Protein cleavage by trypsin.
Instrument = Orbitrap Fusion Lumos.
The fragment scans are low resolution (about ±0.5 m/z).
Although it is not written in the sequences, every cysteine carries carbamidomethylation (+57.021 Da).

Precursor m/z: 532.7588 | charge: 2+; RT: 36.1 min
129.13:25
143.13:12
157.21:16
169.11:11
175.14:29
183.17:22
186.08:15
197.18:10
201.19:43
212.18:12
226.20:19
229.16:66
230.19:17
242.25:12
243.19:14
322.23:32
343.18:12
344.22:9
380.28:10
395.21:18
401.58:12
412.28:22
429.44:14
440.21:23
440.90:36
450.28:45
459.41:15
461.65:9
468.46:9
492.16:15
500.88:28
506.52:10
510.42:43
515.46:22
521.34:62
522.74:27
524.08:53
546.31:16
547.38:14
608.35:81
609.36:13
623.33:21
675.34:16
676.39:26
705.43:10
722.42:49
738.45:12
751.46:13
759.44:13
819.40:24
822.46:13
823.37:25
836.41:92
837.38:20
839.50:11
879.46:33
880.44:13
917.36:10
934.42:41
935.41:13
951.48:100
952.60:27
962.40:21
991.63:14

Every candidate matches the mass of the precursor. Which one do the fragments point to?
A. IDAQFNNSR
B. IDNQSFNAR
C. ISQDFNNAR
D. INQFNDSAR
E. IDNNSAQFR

Chosen: E (IDNNSAQFR). b and y ions with a match: 4 for A, 8 for B, 5 for C, 4 for D and 10 for E.

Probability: 99%
Peak annotations: y(1) at 175.14; y(2) at 322.23; y(3) at 450.28; y(4) at 521.34; y(5) at 608.35; y(6) at 722.42; y(7) at 836.41; y(8) at 951.48; b(2) at 229.16; b(3) at 343.18; y(1)-H2O at 157.21; y(7)-NH3 at 819.40; y(8)-NH3 at 934.42; b(4)-NH3 at 440.21; a(2) at 201.19; prec-H2O²⁺ at 524.08; y(5) 13C at 609.36; y(7) 13C at 837.38; y(8)-NH3 13C at 935.41; y(8) 13C at 952.60